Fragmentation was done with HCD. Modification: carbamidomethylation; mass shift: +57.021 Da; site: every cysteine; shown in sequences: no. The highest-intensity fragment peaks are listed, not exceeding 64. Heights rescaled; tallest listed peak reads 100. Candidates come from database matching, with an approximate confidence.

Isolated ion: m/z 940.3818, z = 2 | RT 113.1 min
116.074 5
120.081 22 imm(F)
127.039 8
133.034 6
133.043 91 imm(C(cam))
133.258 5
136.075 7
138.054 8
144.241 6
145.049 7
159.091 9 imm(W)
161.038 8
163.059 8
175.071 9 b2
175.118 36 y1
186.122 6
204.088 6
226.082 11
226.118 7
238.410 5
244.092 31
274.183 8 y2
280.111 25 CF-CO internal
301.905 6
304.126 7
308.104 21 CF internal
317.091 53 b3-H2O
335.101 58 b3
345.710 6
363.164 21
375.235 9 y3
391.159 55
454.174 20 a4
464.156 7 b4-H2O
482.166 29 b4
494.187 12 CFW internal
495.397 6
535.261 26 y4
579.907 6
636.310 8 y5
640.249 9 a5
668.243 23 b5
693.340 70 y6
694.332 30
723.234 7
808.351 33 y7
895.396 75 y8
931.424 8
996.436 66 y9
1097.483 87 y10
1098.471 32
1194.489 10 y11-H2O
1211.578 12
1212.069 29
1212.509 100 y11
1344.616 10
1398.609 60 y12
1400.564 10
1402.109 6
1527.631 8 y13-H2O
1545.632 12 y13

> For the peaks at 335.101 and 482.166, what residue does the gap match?
The separation is 147.065, consistent with phenylalanine (F) at residue mass 147.068.

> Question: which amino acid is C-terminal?
R = arginine.

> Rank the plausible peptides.
SSCFWDTTSDGTCTVR [very strong, 99%]

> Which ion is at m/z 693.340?
The identity of the m/z 693.340 peak is y6: the last 6 residues (GTCTVR), charge 1+.

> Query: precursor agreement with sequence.
By calculation the m/z is 940.3829, which means an error of -1.2 ppm.

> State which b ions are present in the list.
b2, b3, b4 and b5.

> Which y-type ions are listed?
y1, y2, y3, y4, y5, y6, y7, y8, y9, y10, y11, y12 and y13.